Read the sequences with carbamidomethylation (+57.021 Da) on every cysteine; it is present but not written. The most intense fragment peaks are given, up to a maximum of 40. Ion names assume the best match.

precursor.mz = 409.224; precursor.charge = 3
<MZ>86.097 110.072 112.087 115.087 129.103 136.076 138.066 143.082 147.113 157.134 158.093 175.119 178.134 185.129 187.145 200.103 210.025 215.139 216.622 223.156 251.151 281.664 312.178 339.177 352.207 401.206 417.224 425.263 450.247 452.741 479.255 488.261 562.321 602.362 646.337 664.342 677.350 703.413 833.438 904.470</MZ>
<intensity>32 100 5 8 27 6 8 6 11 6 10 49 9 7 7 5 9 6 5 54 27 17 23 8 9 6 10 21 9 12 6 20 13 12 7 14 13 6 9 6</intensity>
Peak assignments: y1 = 175.119, y2 = 312.178, y3 = 425.263, y4 = 562.321, y4²⁺ = 281.664, y5 = 677.350, y5²⁺ = 339.177, y7 = 833.438, y7²⁺ = 417.224, y8 = 904.470, y8²⁺ = 452.741, y9²⁺ = 488.261, b2 = 251.151, b5 = 450.247, b7 = 664.342, b8²⁺ = 401.206, y1-NH3 = 158.093, y9-H2O²⁺ = 479.255, b5-H2O²⁺ = 216.622, b7-H2O = 646.337, a2 = 223.156, internal-AA-CO = 115.087, internal-AA = 143.082, internal-IA-CO = 157.134, internal-IA = 185.129, internal-AAG = 200.103, imm. L/I = 86.097, imm. H = 110.072, imm. R-NH3 = 112.087
Peptide: HIAAGVDHLHR [confident, 99%]
Modified residues: none | Backbone bonds with an ion: 9 of 10 | Observed mass: 1224.650 Da | Order not fixed by the main ion series: H1-I2

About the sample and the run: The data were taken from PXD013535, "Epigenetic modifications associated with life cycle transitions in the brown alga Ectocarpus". Derived from Ectocarpus siliculosus. Recorded for this sample: strain: Ec32; material: histones from isolated nuclei; extract: acid-extracted histones, SDS-PAGE gel band, protease digest. The enzyme used for digestion was trypsin. Spectra were recorded on Q Exactive HF-X using HCD fragmentation.